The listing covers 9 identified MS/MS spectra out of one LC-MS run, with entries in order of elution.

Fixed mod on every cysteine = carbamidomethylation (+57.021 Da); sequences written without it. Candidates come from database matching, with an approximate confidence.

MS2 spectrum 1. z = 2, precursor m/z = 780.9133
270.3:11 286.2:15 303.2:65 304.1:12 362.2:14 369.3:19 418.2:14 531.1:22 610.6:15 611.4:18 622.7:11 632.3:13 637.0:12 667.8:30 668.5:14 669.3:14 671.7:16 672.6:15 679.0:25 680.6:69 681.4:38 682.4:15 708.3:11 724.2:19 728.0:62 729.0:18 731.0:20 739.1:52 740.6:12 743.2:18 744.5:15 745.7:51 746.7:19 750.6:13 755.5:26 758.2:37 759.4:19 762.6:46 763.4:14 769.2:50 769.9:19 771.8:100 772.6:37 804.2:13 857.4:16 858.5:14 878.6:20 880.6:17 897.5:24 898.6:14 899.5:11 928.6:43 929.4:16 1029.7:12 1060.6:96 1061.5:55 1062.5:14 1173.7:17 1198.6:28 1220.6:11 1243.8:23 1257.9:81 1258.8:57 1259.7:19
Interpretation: TVSVIYQTHLDQR with an M+1 precursor - 99%
Fragment matches: b(3)-H2O at 270.3, y(2)-NH3 at 286.2, y(2) at 303.2, b(4)-H2O at 369.3, y(3) at 418.2, y(4) or y(8)^2 at 531.1, y(10)^2 at 637.0, y(5) at 668.5, y(11)^2 at 680.6, y(6) at 769.2, p-H2O^2 at 771.8, y(7) at 897.5, y(7) isotope at 898.6, b(9) at 1029.7, y(8) at 1060.6, y(8) isotope at 1061.5, y(9) at 1173.7, b(11) at 1257.9, b(11) isotope at 1258.8

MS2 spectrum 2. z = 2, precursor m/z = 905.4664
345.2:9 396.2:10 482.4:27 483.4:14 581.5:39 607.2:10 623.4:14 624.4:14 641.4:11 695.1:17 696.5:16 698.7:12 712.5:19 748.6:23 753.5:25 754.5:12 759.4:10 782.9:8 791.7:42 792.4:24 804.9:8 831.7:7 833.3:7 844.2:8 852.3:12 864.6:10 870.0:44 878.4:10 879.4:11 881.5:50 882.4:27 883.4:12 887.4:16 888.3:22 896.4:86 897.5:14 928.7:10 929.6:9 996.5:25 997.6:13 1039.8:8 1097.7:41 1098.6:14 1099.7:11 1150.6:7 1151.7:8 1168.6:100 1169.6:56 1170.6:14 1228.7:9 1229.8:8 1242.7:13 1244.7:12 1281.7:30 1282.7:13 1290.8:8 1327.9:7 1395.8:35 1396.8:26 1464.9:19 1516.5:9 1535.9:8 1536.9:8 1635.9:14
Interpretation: NLSVNIATDQGDVHAVR with an M+1 precursor - 99%
Fragment matches: y(3) at 345.2, y(4) at 482.4, y(5) at 581.5, b(6)-H2O at 623.4, b(6)-NH3 at 624.4, b(6) at 641.4, y(6) at 696.5, y(13)^2 at 698.7, b(7) at 712.5, y(7) at 753.5, y(7) isotope at 754.5, y(15)^2 at 791.7, y(8)-NH3 at 864.6, y(8) at 881.5, y(8) isotope at 882.4, p-H2O^2 at 896.4, b(9) at 928.7, y(9) at 996.5, y(9) isotope at 997.6, b(10)-NH3 at 1039.8, y(10) at 1097.7, y(10) isotope at 1098.6, y(11)-H2O at 1150.6, y(11)-NH3 at 1151.7, y(11) at 1168.6, y(11) isotope at 1169.6, b(12) at 1228.7, b(12) isotope at 1229.8, y(12) at 1281.7, y(12) isotope at 1282.7, b(13) at 1327.9, y(13) at 1395.8, y(13) isotope at 1396.8, b(14) at 1464.9, b(15) at 1535.9, b(15) isotope at 1536.9

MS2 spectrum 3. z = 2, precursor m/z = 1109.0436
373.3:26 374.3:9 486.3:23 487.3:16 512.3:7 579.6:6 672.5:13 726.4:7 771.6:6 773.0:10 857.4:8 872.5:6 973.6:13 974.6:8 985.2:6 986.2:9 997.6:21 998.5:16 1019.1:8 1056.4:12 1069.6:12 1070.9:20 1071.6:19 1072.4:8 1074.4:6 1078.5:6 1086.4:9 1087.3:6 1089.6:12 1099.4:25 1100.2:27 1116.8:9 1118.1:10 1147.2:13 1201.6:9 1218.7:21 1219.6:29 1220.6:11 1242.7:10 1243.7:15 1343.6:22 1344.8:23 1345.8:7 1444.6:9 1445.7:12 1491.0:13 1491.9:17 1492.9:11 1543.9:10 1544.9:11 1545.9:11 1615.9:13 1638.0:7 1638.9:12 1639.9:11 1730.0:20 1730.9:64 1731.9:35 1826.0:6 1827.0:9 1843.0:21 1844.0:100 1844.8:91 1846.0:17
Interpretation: KGTYGAFFTMNPEVADIPEK with an M+2 precursor - 85%; something unlisted - 15%
Fragment matches: y(3) at 373.3, y(3) isotope at 374.3, y(4) at 486.3, y(6) at 672.5, y(7) at 771.6, b(8) at 872.5, b(9) at 973.6, b(9) isotope at 974.6, y(9) at 997.6, y(9) isotope at 998.5, p-H2O^2 at 1099.4, b(11)-NH3 at 1201.6, b(11) at 1218.7, y(11) at 1242.7, y(12) at 1343.6, y(12) isotope at 1344.8, b(13) at 1444.6, y(13) at 1491.0, b(14) at 1543.9, b(14) isotope at 1544.9, y(14) at 1638.0, b(16) at 1730.0, b(17)-NH3 at 1826.0, b(17) at 1843.0

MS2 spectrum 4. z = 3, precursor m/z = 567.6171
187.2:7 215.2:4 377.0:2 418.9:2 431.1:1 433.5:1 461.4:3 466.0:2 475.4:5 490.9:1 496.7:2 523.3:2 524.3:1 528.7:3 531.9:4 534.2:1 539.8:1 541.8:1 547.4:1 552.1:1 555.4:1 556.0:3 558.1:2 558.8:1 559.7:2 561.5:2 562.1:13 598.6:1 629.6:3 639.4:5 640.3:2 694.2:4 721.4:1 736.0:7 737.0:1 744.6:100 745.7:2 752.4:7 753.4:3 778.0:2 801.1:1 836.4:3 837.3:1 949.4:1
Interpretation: DN(deam)GKYQEILDTYIK - 90%
Fragment matches: b(8)^2 at 475.4, b(9)^2 at 531.9, y(5) at 639.4, y(5) isotope at 640.3, y(12)^2 at 736.0, y(6) at 752.4, y(6) isotope at 753.4, b(7) at 836.4, b(7) isotope at 837.3

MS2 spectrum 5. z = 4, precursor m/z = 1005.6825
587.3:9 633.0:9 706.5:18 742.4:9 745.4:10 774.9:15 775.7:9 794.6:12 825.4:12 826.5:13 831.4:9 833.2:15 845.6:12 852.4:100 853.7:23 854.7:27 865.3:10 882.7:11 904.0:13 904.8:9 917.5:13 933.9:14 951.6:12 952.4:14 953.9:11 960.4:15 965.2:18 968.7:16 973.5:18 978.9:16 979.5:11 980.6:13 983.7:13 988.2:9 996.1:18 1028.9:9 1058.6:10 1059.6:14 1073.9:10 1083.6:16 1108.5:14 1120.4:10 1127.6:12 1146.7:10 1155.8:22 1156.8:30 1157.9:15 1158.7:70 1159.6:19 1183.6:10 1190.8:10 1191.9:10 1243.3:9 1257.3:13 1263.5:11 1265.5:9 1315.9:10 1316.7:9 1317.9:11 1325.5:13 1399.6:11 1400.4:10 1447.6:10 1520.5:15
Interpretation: VATPYENPSVDCIGCTSCAQVCPTGAIEWSEDGETR with an M+3 precursor - 85%; something unlisted - 15%
Fragment matches: y(6) at 706.5, y(8) at 979.5, b(10) at 1058.6, y(19)^2 at 1083.6, y(9) at 1108.5, b(21)-H2O^2 at 1146.7, b(21)^2 at 1155.8

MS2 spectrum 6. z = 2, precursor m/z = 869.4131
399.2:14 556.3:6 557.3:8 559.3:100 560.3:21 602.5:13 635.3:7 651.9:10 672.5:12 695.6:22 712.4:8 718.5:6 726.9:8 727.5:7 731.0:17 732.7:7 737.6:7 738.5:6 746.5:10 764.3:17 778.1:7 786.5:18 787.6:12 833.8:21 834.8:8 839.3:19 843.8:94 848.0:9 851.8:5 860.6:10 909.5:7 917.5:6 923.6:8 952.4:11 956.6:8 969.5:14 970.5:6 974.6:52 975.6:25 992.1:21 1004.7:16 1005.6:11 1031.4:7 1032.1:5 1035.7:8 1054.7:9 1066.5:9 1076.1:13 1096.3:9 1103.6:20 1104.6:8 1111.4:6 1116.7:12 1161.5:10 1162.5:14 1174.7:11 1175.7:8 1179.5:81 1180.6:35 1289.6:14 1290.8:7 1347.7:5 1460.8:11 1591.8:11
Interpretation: N(deam)GLYDAEGMNIPALMK - 98%
Fragment matches: y(5) at 559.3, y(5) isotope at 560.3, b(6) at 635.3, y(6) at 672.5, y(13)^2 at 726.9, b(7) at 764.3, y(7) at 786.5, y(7) isotope at 787.6, p-H2O^2 at 860.6, y(8) at 917.5, b(9) at 952.4, y(9)-H2O at 956.6, y(9) at 974.6, y(9) isotope at 975.6, b(10) at 1066.5, y(10) at 1103.6, y(10) isotope at 1104.6, b(11)-H2O at 1161.5, b(11)-NH3 at 1162.5, y(11) at 1174.7, y(11) isotope at 1175.7, b(11) at 1179.5, b(11) isotope at 1180.6, y(12) at 1289.6, y(12) isotope at 1290.8, b(13) at 1347.7, b(14) at 1460.8, b(15) at 1591.8

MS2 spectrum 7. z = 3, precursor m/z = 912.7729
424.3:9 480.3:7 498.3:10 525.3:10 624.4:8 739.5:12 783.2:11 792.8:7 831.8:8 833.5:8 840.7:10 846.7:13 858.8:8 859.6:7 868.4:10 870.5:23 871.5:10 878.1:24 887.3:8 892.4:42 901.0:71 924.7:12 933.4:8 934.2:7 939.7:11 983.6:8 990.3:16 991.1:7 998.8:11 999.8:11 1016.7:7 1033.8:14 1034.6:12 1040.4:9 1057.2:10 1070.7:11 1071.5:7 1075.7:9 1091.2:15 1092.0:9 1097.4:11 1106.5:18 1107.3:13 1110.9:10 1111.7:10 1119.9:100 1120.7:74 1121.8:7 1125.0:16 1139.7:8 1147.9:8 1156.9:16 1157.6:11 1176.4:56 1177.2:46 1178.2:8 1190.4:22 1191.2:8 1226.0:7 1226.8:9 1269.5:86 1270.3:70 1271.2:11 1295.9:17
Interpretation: VVSVIGDSTFFHSGMTSLMDVTYNK with an M+1 precursor - 98%
Fragment matches: y(3) at 424.3, b(5)-H2O at 480.3, b(5) at 498.3, y(4) at 525.3, y(5) at 624.4, y(6) or b(8)-H2O at 739.5, y(14)^2 at 792.8, b(16)^2 at 833.5, y(23)^3 at 846.7, y(7) at 870.5, y(7) isotope at 871.5, b(18)^2 at 933.4, y(16)^2 at 939.7, y(8) at 983.6, y(17)^2 or b(19)-H2O^2 at 990.3, y(18)^2 at 1033.8, y(9) at 1070.7, y(9) isotope at 1071.5, y(19)^2 at 1091.2, b(21)^2 at 1106.5, y(20)^2 at 1119.9, b(22)^2 at 1156.9, y(21)^2 at 1176.4, y(22)^2 at 1226.0, y(23)^2 at 1269.5

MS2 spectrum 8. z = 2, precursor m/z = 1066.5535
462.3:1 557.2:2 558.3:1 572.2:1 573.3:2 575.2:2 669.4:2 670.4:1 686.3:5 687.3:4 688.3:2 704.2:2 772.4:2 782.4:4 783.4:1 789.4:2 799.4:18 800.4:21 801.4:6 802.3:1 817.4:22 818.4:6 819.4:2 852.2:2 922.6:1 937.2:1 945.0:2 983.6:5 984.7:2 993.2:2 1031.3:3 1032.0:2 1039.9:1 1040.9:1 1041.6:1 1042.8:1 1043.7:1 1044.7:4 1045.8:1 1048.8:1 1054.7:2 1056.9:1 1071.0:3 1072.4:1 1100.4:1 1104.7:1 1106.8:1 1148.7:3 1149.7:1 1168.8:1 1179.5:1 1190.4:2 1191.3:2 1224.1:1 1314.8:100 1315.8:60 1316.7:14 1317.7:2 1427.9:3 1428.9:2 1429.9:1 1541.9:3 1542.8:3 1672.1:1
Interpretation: ELSMENIPFSPAELAELLK with an M+1 precursor - 98%
Fragment matches: y(6)-NH3 at 669.4, y(6)-NH3 isotope at 670.4, b(6) at 704.2, a(7) at 789.4, b(7)-H2O at 799.4, b(7)-NH3 at 800.4, b(7)-NH3 isotope at 801.4, b(7) at 817.4, b(7) isotope at 818.4, y(9) at 983.6, y(9) isotope at 984.7, b(10) at 1148.7, b(10) isotope at 1149.7, y(12) at 1314.8, y(12) isotope at 1315.8, y(13) at 1427.9, y(13) isotope at 1428.9

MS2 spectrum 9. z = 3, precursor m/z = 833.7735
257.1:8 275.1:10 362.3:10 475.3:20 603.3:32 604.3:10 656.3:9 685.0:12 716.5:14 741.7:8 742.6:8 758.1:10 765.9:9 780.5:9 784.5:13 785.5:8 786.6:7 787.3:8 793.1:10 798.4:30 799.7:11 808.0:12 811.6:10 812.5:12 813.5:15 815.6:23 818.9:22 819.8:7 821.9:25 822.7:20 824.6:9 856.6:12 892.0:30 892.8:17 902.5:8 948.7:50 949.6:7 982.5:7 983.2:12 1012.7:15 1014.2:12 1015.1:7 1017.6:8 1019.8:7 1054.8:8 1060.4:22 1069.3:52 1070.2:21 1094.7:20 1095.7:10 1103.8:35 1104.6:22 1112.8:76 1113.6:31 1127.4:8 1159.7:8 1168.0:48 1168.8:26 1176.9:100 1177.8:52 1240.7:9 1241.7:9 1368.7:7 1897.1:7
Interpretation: VSIGLENADDLIGALDDALKLSQQ with an M+1 precursor - 99%
Fragment matches: y(2)-H2O at 257.1, y(2) at 275.1, y(3) at 362.3, y(4) at 475.3, y(5) at 603.3, y(5) isotope at 604.3, b(14)^2 at 685.0, y(6) at 716.5, b(15)^2 at 741.7, b(8) at 784.5, b(8) isotope at 785.5, y(7) at 787.3, b(17)^2 at 856.6, b(18)^2 at 892.0, y(8) at 902.5, b(19)^2 at 948.7, b(20)^2 at 1012.7, y(9) at 1017.6, b(21)-H2O^2 or b(21)-NH3^2 at 1060.4, b(21)^2 at 1069.3, b(22)-H2O^2 at 1103.8, b(22)^2 at 1112.8, b(11) at 1127.4, b(23)-H2O^2 at 1168.0, b(23)^2 at 1176.9, b(12) at 1240.7, y(12)-NH3 at 1241.7, b(14) at 1368.7

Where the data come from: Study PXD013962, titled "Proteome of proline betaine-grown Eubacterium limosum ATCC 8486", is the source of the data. In terms of species, the sample is from Eubacterium limosum. Sample conditions: strain: ATCC 8486; material: cells; medium: defined medium with 50 mM proline betaine; treatment: growth substrate proline betaine. Proteins were subjected to digestion with trypsin. Tandem mass spectra were obtained on Orbitrap Fusion. Fragment tolerance: 0.5 m/z.